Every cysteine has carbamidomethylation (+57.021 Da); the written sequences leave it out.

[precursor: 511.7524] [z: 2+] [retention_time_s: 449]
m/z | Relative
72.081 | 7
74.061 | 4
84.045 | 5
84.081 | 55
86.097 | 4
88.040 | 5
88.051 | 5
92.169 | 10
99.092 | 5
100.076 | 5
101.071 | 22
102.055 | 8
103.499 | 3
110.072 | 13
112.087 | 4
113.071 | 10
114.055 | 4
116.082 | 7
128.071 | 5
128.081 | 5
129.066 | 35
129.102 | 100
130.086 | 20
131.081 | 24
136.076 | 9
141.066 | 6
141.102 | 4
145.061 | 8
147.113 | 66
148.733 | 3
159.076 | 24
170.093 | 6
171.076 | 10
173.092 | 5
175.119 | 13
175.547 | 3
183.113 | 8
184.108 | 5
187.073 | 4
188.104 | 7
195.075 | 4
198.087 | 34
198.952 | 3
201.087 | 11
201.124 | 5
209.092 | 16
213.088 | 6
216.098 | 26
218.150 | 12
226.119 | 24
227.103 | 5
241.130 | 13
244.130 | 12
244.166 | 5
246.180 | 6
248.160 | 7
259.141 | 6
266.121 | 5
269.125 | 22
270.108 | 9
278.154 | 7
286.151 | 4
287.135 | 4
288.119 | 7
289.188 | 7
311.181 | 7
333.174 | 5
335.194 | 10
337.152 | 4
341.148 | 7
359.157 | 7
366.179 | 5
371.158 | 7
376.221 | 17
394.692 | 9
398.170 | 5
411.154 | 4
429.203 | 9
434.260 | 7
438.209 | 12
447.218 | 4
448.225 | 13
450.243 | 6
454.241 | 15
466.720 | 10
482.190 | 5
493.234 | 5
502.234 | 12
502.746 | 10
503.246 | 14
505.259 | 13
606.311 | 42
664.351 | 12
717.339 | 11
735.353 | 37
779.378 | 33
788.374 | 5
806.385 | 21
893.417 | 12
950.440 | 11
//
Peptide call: DKDTEVSTK (almost certain, 98%)
PTMs: none
Elemental formula: C41H71N11O19
Theoretical neutral mass: 1021.4928 Da
Precursor error: -2.5 ppm
Share of listed intensity explained: 36%
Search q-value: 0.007
Protein: Reticulon-1 (Rtn1, Q8K0T0)
Protein positions: 224-232
Organism: Mus musculus
Precursor neutral mass: 1021.490 Da
Interpreted peaks:
- y(1)-H2O, 129.102
- y(1), 147.113
- immonium K-NH3, 84.081
- y(7), 779.378
- b(2)-H2O, 226.119
- y(1)-NH3, 130.086
- y(8)++, 454.241
- precursor-NH3++, 503.246
- b(2), 244.130
- y(6), 664.351
- y(3), 335.194
- precursor-H2O++, 502.746
- immonium E, 102.055
- immonium V, 72.081
- y(2), 248.160
- y(4), 434.260
- b(3)-H2O, 341.148
- b(3), 359.157
- immonium E-H2O, 84.045
- b(2)-NH3, 227.103
- a(1), 88.040
- immonium T, 74.061
Likely co-fragmented peptide: AGSAETESAAK/2 at m/z 511.24, with b(2) 129.066, b(3) 216.098, y(2) 218.150, b(4) 287.135, y(3) 289.188, y(4) 376.221, y(5) 505.259, y(6) 606.311, y(7) 735.353, y(8) 806.385, y(9) 893.417, y(10) 950.440

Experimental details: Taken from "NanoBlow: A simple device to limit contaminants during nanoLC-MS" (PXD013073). Sample: Mus musculus. Proteins were proteolysed with trypsin. Which instrument and fragmentation? Q Exactive and HCD.